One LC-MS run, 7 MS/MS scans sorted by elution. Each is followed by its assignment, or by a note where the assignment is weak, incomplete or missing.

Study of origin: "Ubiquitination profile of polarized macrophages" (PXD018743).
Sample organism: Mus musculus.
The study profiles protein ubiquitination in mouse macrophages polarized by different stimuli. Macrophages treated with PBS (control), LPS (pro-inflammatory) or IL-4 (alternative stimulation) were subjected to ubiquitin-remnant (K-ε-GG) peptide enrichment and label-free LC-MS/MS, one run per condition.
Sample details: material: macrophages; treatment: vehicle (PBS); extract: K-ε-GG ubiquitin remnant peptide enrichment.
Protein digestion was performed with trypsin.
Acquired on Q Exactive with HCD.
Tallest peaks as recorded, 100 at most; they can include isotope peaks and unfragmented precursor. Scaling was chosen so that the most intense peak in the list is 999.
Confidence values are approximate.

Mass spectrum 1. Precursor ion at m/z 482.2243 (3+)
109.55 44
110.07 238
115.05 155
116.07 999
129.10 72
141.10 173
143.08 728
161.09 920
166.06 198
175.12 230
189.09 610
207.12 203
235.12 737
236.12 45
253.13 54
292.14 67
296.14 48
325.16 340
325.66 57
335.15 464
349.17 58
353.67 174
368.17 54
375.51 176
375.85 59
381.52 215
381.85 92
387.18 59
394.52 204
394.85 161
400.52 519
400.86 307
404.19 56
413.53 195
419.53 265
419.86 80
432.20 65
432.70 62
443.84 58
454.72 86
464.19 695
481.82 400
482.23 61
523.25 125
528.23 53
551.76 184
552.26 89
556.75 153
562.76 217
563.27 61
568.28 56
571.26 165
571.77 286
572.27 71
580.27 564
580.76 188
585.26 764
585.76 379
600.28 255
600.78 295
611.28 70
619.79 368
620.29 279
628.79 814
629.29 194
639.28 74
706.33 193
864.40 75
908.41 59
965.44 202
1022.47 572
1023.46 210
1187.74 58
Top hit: no confident match
Neutral mass: 1443.651 Da

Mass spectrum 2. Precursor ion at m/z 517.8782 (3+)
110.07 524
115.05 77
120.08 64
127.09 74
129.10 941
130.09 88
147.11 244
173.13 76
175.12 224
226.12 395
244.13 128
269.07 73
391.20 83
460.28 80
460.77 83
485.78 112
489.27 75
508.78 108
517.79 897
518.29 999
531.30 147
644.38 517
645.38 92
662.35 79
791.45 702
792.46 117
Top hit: unassigned
Neutral mass: 1550.613 Da

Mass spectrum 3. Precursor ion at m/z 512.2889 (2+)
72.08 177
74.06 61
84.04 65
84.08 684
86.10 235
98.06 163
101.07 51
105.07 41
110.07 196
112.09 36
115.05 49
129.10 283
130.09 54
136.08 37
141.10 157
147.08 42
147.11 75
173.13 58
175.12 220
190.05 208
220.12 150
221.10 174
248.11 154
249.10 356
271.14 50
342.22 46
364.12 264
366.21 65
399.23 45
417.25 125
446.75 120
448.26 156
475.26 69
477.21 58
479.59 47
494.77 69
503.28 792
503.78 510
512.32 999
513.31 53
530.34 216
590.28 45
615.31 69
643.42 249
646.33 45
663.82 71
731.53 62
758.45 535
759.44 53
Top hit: QHDLLK(+114.04)R
Confidence: 0.98
Modifications: a diglycine remnant of ubiquitin on K6 | Source protein: Pericentriolar material 1 protein (Pcm1, Q9R0L6) | Taxon: Mus musculus | Neutral mass: 1022.563 Da
Explained peaks: parent-H2O^2+ at 503.28; y5 at 758.45; parent-H2O^2+ isotope at 503.78; b2-NH3 at 249.10; b3-NH3 at 364.12; y4 at 643.42; immonium L/I at 86.10; y1 at 175.12; y3 at 530.34; immonium H at 110.07; y6^2+ at 448.26; b2-H2O at 248.11; y2 at 417.25; immonium Q-NH3 at 84.04; b4-NH3 at 477.21; a1 at 101.07; b5-NH3 at 590.28; immonium R-NH3 at 112.09

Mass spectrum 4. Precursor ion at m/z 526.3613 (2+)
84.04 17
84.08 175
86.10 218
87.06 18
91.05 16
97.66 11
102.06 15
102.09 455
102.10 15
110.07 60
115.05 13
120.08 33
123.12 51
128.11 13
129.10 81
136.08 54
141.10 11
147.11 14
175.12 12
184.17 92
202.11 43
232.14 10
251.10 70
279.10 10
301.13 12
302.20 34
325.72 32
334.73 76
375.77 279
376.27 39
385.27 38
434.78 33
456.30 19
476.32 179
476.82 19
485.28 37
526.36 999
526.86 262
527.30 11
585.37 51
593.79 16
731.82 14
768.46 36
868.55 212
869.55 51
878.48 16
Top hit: unassigned
Neutral mass: 1050.708 Da

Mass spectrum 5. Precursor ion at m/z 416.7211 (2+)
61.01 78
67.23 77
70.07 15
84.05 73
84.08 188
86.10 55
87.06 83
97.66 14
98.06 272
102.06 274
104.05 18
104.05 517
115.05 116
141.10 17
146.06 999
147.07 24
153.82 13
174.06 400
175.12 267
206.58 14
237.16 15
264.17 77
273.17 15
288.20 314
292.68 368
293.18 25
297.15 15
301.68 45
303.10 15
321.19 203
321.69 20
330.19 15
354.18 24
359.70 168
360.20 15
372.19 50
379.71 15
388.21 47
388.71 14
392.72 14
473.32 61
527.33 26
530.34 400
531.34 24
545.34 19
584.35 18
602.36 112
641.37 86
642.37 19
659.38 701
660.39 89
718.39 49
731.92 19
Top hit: (+42.01)-MGQSVLR
Confidence: 0.30
Neutral mass: 831.428 Da
Explained peaks: a1 at 146.06; y6 at 659.38; immonium M at 104.05; b1 at 174.06; y5-H2O^2+ at 292.68; y2 at 288.20; y1 at 175.12; y6-H2O^2+ at 321.19; y5 at 602.36; y6 isotope at 660.39; y6-H2O at 641.37; immonium Q-NH3 at 84.05; immonium L/I at 86.10; internal GQSV at 372.19; y5^2+ at 301.68; y5-H2O^2+ isotope at 293.18; a1 isotope at 147.07; y6-H2O^2+ isotope at 321.69; y5-H2O at 584.35; y6^2+ at 330.19

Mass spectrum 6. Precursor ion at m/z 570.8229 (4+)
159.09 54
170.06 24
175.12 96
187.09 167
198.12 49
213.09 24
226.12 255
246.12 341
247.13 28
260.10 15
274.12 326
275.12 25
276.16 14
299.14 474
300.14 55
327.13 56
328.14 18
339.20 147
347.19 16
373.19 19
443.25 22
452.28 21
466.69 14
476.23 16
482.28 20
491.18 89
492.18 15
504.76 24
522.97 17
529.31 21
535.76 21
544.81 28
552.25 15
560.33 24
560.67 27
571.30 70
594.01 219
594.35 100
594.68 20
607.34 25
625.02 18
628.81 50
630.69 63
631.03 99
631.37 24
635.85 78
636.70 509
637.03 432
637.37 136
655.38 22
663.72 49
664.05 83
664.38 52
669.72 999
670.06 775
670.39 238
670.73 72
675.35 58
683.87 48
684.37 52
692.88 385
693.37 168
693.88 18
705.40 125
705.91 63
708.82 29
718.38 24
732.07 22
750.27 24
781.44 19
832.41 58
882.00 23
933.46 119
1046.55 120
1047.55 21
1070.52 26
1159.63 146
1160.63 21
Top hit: SWVQTLRPVNAK(+114.04)TRPLGSR
Confidence: 0.80
Neutral mass: 2279.262 Da
Explained peaks: y17^3+ at 669.72; y17^3+ isotope at 670.06; y16^3+ at 636.70; y16^3+ isotope at 637.03; a2 at 246.12; b2 at 274.12; y17^3+ 2nd isotope at 670.39; y15^3+ at 594.01; y16^3+ 2nd isotope at 637.37; y12^2+ at 705.40; y15^3+ isotope at 594.35; y1 at 175.12; y17^3+ 3rd isotope at 670.73; y12^2+ isotope at 705.91; immonium W at 159.09; a2 isotope at 247.13; y14^3+ isotope at 560.67; b2 isotope at 275.12; y10^2+ at 607.34; y14^3+ at 560.33; y15-NH3^2+ at 882.00; y5 at 529.31; y15^3+ 2nd isotope at 594.68; b3 at 373.19

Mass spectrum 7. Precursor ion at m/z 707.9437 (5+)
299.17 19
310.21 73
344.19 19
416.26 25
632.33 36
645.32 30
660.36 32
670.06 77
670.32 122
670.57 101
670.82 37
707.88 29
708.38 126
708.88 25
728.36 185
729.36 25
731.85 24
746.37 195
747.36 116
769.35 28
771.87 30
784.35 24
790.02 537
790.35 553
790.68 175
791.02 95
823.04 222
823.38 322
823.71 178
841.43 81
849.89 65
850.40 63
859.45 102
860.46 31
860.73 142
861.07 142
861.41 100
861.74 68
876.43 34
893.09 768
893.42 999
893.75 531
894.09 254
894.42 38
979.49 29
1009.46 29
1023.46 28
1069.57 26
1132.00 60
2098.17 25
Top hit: TK(+114.04)TEATIPLVPGRDEDFVGRDDFDDTDQLR
Confidence: 0.90
Modifications: a diglycine remnant of ubiquitin on K2 | Source protein: NEDD4 family-interacting protein 1 (Ndfip1, Q8R0W6) | Taxon: Mus musculus | Neutral mass: 3534.682 Da
Explained peaks: y23^3+ isotope at 893.42; y23^3+ at 893.09; y20^3+ isotope at 790.35; y20^3+ at 790.02; y23^3+ 2nd isotope at 893.75; y21^3+ isotope at 823.38; y23^3+ 3rd isotope at 894.09; y21^3+ at 823.04; b6 at 746.37; b6-H2O at 728.36; y21^3+ 2nd isotope at 823.71; y20^3+ 2nd isotope at 790.68; y22^3+ isotope at 861.07; y22^3+ at 860.73; b6 isotope at 747.36; b7 at 859.45; y22^3+ 2nd isotope at 861.41; y20^3+ 3rd isotope at 791.02; b7-H2O at 841.43; internal PLV at 310.21; y22^3+ 3rd isotope at 861.74; y14^2+ at 849.89; y5 at 632.33; b7 isotope at 860.46; b5 at 645.32; y8 at 1009.46; b9 at 1069.57; b6-H2O isotope at 729.36; y3 at 416.26; b2 at 344.19